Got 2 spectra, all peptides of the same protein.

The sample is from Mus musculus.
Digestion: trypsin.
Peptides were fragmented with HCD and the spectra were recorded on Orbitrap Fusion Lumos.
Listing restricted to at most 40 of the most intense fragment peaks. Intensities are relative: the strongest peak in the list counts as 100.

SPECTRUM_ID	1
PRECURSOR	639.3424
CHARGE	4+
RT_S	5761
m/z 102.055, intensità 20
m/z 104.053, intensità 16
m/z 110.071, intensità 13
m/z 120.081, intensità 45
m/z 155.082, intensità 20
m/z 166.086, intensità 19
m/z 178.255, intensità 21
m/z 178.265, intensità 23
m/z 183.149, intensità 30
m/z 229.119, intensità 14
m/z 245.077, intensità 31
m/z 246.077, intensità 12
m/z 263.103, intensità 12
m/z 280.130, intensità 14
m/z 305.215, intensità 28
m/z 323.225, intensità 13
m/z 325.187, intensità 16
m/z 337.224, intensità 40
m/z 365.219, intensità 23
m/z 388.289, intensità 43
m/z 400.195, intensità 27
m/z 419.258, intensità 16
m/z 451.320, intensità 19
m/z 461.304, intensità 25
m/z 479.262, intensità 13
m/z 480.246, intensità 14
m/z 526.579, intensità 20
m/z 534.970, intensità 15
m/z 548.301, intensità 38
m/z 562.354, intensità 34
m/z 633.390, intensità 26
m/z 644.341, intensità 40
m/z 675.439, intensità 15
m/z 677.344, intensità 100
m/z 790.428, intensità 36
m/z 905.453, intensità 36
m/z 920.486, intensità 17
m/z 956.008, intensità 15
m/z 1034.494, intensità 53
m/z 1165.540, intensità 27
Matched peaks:
166.09	y1+ +F
280.13	y2+ +N
644.34	y6+
419.26	b1+ +(tmtpro)-N
548.30	b2+ +E
677.34	b3+ +E
790.43	b4+ +I
905.45	b5+ +D
1034.49	b6+ +E
1165.54	b7+ +M
920.49	b10++ +IK(tmtpro)E
956.01	b11++ +A
263.10	y2-NH3+
155.08	int PG
229.12	int ID
245.08	int DE
325.19	int PIN
365.22	int PGPI
479.26	int PGPIN
562.35	int K(tmtpro)E
633.39	int K(tmtpro)EA
675.44	int IK(tmtpro)E
102.06	E immonium
104.05	M immonium
120.08	F immonium
305.22	intact tag
ID: (tmtpro)-NEEIDEMIK(tmtpro)EAPGPINF 0.99

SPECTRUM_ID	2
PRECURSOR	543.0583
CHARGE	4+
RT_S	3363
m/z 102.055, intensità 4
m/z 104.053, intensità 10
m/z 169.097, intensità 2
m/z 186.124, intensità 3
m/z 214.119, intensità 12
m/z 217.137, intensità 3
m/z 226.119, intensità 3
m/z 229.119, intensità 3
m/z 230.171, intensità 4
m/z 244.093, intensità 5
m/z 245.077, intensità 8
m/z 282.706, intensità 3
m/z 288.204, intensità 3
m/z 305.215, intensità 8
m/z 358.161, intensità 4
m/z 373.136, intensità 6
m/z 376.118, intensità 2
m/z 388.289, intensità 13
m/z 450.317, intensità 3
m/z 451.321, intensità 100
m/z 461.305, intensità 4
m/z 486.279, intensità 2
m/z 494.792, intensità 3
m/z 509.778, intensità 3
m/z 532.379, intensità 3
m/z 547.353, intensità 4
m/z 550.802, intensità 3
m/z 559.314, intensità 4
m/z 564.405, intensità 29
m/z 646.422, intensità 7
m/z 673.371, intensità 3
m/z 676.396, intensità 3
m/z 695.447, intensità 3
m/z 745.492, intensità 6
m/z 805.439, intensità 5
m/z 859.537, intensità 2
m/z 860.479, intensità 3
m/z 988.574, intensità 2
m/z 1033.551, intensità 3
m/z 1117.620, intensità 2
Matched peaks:
451.32	y1+ +K(tmtpro)
564.41	y2+ +I
282.71	y2++
695.45	y3+ +M
214.12	b2+ +VN
745.49	b4+ +VK(tmtpro)
859.54	b5+ +N
988.57	b6+ +E
494.79	b6++
1117.62	b7+ +E
559.31	b7++
673.37	b9++ +ID
486.28	b6-NH3++
550.80	b7-NH3++
186.12	a2+
229.12	int ID
244.09	int NE
245.08	int DE
358.16	int EID
373.14	int NEE
376.12	int DEM
532.38	int VK(tmtpro)
547.35	int K(tmtpro)N
646.42	int NVK(tmtpro)
676.40	int K(tmtpro)NE
805.44	int K(tmtpro)NEE
102.06	E immonium
104.05	M immonium
305.22	intact tag
ID: VNVK(tmtpro)NEEIDEMIK(tmtpro) 0.99

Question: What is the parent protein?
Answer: Myosin regulatory light chain 2, ventricular/cardiac muscle isoform (Myl2, P51667).

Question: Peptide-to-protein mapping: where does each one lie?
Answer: VNVKNEEIDEMIK (59-71), NEEIDEMIKEAPGPINF (63-79).

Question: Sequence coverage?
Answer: 21 of 166 residues covered (13%).